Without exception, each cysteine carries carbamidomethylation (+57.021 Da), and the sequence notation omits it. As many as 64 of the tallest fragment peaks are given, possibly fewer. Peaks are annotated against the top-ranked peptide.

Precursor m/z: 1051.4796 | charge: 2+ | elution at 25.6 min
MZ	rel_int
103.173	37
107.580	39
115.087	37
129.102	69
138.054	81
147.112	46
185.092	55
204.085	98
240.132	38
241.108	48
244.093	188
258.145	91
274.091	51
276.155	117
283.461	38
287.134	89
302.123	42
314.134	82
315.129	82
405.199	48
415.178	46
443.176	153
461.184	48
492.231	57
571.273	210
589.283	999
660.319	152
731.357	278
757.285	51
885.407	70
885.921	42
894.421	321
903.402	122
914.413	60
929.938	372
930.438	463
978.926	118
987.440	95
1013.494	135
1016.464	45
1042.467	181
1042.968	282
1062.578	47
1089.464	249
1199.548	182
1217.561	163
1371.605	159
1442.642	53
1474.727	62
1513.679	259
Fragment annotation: 147.112 is y(1); 276.155 is y(2); 405.199 is y(3); 492.231 is y(4); 589.283 is y(5); 660.319 is y(6); 731.357 is y(7); 903.402 is y(9); 1089.464 is y(11); 1217.561 is y(12); 894.421 is y(17)²⁺; 929.938 is y(18)²⁺; 987.440 is y(19)²⁺; 244.093 is b(3); 315.129 is b(4); 885.407 is b(9); 1013.494 is b(10); 1199.548 is b(12); 1371.605 is b(14); 1442.642 is b(15); 1513.679 is b(16); 129.102 is y(1)-H2O; 258.145 is y(2)-H2O; 571.273 is y(5)-H2O; 978.926 is y(19)-NH3²⁺; 287.134 is a(4); 1042.467 is prec-H2O²⁺; 1042.968 is prec-NH3²⁺; 185.092 is internal PS; 240.132 is internal AAP; 314.134 is internal PSE; 443.176 is internal PSEE; 930.438 is y(18)²⁺ 13C
Suggested sequence: AGDAPSEEKKGEGDAAPSEEK - 0.99
Chemical formula: C85H136N24O38
Mass error: -0.0 ppm
Matched intensity: 87%
Order taken from the database: A1-G2, P5-K9, G11-E12, G13-D14

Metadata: organism=Mus musculus. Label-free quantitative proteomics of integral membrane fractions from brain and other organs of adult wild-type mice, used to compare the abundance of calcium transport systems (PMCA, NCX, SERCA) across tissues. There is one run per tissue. Conditions of this sample: genotype: wild type; material: forebrain; extract: integral membrane fraction (carbonate-extracted); time: adult. Proteins were subjected to digestion with trypsin.